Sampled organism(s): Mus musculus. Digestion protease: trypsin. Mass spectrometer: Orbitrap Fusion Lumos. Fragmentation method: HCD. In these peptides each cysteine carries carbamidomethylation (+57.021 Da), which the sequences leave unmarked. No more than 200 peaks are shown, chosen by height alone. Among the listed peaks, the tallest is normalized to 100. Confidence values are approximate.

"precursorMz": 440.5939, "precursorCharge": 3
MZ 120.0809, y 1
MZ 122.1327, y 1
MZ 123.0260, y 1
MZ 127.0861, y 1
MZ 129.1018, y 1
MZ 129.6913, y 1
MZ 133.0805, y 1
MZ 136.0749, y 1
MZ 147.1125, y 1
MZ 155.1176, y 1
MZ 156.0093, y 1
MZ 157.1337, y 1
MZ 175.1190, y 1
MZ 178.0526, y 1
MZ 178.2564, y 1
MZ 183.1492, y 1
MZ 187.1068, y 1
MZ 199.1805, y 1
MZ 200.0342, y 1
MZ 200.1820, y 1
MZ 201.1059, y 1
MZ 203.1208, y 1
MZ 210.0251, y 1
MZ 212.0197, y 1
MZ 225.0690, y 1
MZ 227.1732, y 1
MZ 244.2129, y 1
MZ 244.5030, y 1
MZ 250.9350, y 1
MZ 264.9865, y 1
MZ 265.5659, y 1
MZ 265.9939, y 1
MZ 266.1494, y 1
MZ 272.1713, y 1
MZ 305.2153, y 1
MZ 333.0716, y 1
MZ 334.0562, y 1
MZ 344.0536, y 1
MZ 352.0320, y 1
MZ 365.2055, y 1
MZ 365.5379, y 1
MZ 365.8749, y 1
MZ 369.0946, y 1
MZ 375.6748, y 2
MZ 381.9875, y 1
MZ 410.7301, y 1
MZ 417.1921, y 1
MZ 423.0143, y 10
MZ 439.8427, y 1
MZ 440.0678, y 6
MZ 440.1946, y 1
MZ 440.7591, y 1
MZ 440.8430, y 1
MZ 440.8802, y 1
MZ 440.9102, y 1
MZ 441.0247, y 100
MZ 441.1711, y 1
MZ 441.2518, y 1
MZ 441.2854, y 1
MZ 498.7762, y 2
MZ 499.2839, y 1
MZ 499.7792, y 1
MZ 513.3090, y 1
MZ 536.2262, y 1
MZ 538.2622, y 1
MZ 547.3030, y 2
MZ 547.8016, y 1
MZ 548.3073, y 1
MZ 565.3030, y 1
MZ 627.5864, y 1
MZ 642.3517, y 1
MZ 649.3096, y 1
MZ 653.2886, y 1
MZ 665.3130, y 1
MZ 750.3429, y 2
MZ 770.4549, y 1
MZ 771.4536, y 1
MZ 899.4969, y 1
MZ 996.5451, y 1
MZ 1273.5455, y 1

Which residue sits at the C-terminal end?
Residue: arginine (R).

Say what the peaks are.
175.1190 (y1) | 199.1805 (a2) | 200.1820 (a2 isotope) | 227.1732 (b2) | 272.1713 (y2) | 365.2055 (y10^3+) | 365.5379 (y10^3+ isotope) | 365.8749 (y10^3+ 2nd isotope) | 498.7762 (y9^2+) | 513.3090 (y5) | 547.3030 (y10^2+) | 547.8016 (y10^2+ isotope) | 548.3073 (y10^2+ 2nd isotope) | 642.3517 (y6) | 770.4549 (y7) | 771.4536 (y7 isotope) | 899.4969 (y8) | 996.5451 (y9)

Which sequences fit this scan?
  ILPPEKEGALPR 99%